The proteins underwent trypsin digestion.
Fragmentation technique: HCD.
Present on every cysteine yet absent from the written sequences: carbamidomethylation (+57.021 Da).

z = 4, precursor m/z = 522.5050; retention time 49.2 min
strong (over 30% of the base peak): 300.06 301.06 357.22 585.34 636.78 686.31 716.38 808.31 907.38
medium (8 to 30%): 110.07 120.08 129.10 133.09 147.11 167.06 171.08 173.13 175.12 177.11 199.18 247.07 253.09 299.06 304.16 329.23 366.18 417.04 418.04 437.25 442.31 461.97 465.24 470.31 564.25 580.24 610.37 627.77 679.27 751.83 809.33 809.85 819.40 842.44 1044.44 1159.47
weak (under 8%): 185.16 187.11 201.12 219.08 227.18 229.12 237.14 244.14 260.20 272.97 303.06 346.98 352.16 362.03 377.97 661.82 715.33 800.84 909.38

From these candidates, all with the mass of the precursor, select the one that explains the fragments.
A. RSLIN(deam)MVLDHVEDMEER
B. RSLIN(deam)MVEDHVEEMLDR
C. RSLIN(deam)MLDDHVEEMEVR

RSLIN(deam)MVLDHVEDMEER, candidate A. For the b and y ions, the match counts are 17 for A, 9 for B and 8 for C.

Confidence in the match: very high
Matched peaks: {"H immonium": 110.07, "int. SL-CO": 173.13, "y(1)": 175.12, "int. LI-CO": 199.18, "int. SL": 201.12, "int. N(deam)M-CO": 219.08, "int. LI": 227.18, "int. IN(deam)": 229.12, "int. HV": 237.14, "b(2)": 244.14, "int. N(deam)M": 247.07, "int. DH": 253.09, "y(2)": 304.16, "a(3)": 329.23, "int. DHV": 352.16, "b(3)": 357.22, "int. LDH": 366.18, "a(4)": 442.31, "int. VLDH": 465.24, "b(4)": 470.31, "y(4)": 564.25, "y(9)++": 580.24, "b(5)": 585.34, "y(10)-H2O++": 627.77, "y(10)++": 636.78, "y(5)": 679.27, "y(11)++": 686.31, "b(6)": 716.38, "y(12)++": 751.83, "y(13)-NH3++": 800.84, "y(6)": 808.31, "y(7)": 907.38, "y(8)": 1044.44, "y(9)": 1159.47}